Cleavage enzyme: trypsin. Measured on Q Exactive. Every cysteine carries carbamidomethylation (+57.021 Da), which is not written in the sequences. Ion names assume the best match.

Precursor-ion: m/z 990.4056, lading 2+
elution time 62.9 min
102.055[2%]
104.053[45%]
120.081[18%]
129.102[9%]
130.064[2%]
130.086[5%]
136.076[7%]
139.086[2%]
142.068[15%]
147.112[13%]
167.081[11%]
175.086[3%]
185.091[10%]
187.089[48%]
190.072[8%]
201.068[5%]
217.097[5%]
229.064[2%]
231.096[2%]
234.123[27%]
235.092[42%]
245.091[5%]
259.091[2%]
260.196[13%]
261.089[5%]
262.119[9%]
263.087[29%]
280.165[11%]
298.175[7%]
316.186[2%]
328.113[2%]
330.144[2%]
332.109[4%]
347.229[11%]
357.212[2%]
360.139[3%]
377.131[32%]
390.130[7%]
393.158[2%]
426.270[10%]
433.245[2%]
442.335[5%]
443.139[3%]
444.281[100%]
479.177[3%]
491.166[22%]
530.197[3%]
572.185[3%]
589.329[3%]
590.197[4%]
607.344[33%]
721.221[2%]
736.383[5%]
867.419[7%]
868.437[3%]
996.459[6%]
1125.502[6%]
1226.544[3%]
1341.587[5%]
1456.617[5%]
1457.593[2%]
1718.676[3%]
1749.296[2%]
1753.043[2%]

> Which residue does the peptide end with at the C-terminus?
K = lysine.

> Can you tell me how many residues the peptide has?
Residue count: 16.

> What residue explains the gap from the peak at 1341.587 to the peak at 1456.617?
The step is 115.030; aspartate (D) has residue mass 115.027 and matches it.

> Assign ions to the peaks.
mz,ion
147.112,y(1)+ +K
260.196,y(2)+ +L
347.229,y(3)+ +S
444.281,y(4)+ +P
607.344,y(5)+ +Y
736.383,y(6)+ +E
867.419,y(7)+ +M
996.459,y(8)+ +E
1125.502,y(9)+ +E
1226.544,y(10)+ +T
1341.587,y(11)+ +D
1456.617,y(12)+ +D
263.087,b(2)+ +MM
377.131,b(3)+ +N
129.102,y(1)-H2O+
130.086,y(1)-NH3+
426.270,y(4)-H2O+
589.329,y(5)-H2O+
235.092,a(2)+
167.081,internal-PS-H2O
185.091,internal-PS
231.096,internal-TE
234.123,internal-NF-CO
259.091,internal-EE
261.089,internal-EM
262.119,internal-NF
280.165,internal-PSL-H2O
298.175,internal-PSL
332.109,internal-DDT
360.139,internal-TEE
390.130,internal-EEM
393.158,internal-MNF
479.177,internal-FDDT
102.055,E immonium
104.053,M immonium
120.081,F immonium
136.076,Y immonium

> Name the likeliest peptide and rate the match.
MMNFDDTEEMEYPSLK
Conf.: 99%

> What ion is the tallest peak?
The peak at m/z 444.281 is y(4)+: the last 4 residues (PSLK), charge 1+.